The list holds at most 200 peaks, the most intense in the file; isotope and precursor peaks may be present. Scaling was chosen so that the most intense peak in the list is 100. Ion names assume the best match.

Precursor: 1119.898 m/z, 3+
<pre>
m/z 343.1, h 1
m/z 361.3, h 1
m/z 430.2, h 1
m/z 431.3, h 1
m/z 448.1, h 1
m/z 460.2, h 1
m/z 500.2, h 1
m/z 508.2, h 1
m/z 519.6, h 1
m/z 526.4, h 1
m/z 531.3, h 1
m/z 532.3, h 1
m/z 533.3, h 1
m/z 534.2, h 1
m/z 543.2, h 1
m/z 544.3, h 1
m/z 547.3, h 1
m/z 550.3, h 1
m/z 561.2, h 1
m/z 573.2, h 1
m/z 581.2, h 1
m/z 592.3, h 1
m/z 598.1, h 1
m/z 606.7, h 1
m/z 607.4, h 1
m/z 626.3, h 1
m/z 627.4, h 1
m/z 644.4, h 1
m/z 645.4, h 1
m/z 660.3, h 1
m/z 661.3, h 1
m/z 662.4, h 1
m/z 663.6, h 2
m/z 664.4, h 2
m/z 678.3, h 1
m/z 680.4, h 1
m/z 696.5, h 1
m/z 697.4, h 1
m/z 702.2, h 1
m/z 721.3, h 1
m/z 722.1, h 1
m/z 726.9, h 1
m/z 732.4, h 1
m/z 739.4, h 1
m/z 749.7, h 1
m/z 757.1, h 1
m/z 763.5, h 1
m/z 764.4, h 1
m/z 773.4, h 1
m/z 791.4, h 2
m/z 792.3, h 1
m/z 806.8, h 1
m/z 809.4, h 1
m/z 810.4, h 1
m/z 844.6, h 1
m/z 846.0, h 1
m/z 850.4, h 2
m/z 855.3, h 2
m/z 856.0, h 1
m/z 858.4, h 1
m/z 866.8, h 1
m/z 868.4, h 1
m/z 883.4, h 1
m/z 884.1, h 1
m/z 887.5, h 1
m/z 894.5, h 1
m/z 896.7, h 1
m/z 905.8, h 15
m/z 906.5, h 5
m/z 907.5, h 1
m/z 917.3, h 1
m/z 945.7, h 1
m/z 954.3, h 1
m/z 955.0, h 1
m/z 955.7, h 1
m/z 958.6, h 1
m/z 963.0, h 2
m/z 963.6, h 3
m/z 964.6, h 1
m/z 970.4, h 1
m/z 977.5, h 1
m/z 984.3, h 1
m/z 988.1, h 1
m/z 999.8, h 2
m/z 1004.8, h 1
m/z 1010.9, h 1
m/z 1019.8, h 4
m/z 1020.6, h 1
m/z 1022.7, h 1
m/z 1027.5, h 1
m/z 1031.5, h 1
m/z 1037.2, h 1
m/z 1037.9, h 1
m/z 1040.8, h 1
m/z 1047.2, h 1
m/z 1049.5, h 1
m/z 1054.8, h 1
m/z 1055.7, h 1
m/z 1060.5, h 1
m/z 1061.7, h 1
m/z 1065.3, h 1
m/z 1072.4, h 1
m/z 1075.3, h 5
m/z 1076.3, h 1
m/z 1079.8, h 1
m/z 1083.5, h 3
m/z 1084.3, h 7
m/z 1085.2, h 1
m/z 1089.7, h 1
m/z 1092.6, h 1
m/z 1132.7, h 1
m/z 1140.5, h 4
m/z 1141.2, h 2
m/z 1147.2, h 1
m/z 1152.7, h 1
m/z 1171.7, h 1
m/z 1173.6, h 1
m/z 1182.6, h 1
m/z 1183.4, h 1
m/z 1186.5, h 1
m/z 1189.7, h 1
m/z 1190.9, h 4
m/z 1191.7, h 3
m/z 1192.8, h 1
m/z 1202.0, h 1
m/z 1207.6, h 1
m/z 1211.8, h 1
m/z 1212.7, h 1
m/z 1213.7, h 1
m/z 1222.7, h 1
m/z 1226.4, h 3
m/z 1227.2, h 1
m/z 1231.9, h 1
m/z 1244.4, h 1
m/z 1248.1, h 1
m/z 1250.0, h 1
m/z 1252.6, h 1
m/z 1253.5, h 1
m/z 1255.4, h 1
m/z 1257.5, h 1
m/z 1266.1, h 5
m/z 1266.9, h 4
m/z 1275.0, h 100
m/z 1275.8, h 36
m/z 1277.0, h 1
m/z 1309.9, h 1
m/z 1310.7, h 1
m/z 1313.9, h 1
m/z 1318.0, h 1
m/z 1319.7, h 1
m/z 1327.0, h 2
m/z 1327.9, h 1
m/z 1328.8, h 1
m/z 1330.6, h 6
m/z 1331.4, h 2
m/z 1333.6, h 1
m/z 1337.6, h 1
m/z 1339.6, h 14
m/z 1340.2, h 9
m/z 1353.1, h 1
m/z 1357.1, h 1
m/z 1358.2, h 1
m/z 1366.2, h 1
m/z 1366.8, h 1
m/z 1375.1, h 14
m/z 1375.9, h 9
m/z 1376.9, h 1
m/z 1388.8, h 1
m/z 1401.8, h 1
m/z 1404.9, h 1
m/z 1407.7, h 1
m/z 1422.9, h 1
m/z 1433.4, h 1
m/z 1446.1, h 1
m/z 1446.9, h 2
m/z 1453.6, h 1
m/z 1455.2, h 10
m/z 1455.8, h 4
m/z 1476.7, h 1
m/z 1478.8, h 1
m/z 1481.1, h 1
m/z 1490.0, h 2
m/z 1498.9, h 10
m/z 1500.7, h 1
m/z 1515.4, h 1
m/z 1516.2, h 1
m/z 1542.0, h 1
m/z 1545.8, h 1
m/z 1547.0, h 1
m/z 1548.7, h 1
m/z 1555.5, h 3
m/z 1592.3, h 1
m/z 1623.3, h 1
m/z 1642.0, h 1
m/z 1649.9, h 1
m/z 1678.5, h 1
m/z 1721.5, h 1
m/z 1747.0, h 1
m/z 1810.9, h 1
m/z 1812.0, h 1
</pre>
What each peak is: b7-H2O (791.4) | b7-H2O+i (792.3) | y14²⁺ (855.3) | y15²⁺ (905.8) | y26³⁺ (999.8) | y17²⁺ (1019.8) | y18-H2O²⁺ (1075.3) | y18²⁺ (1084.3) | y19²⁺ (1140.5) | y22-H2O²⁺ (1266.1) | y22²⁺ (1275.0) | y10 (1327.0) | y10+i (1327.9) | y23-H2O²⁺ (1330.6) | y23²⁺ (1339.6) | y24²⁺ (1375.1) | y25²⁺ (1455.2) | y26²⁺ (1498.9) | y27²⁺ (1555.5)
Match: FTLSC(cam)AEPATLQ(deam)LDTPVADDRWHMVLLTR
Reliability: very low
Alternative assignments: FTLSC(cam)AEPATLQLDTPVADDR(cit)WHMVLLTR - very low

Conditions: The study covers Mus musculus and Rattus norvegicus. Recorded for this sample: material: brain membrane fraction; treatment: affinity purification with anti-NRX1-3; method: Orbitrap Elite, CID top10. Peptides were generated by digestion with trypsin. The method of fragmentation was CID. Fragment m/z values are accurate only to about 0.5.